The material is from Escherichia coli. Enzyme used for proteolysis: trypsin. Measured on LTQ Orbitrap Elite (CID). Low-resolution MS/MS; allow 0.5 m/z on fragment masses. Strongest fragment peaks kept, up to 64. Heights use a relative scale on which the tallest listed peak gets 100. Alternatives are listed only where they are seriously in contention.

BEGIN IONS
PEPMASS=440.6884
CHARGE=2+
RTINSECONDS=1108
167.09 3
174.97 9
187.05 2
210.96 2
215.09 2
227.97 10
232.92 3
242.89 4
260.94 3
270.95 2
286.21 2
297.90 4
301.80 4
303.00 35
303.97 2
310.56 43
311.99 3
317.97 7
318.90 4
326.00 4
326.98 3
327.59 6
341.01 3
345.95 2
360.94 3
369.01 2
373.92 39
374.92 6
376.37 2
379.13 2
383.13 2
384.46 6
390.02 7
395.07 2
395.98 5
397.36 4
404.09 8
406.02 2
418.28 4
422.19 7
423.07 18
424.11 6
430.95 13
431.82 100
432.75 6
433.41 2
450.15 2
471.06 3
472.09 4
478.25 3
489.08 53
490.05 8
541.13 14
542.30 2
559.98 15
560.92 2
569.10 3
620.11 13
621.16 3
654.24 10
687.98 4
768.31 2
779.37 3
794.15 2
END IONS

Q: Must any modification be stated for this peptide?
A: None.

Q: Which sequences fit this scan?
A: EMMGEQR, secure, 99%

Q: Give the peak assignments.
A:
174.97	y1
303.00	y2
489.08	y4
620.11	y5
310.56	y5 2+
260.94	b2
471.06	y4-H2O
472.09	y4-NH3
242.89	b2-H2O
373.92	b3-H2O
430.95	b4-H2O
559.98	b5-H2O
232.92	a2
431.82	parent-H2O 2+
374.92	b3-H2O 13C
490.05	y4 13C
560.92	b5-H2O 13C
621.16	y5 13C

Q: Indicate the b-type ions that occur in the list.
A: b2.

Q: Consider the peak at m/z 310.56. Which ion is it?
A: The signal at m/z 310.56 corresponds to y5 2+, namely the last 5 residues (MGEQR), charge 2+.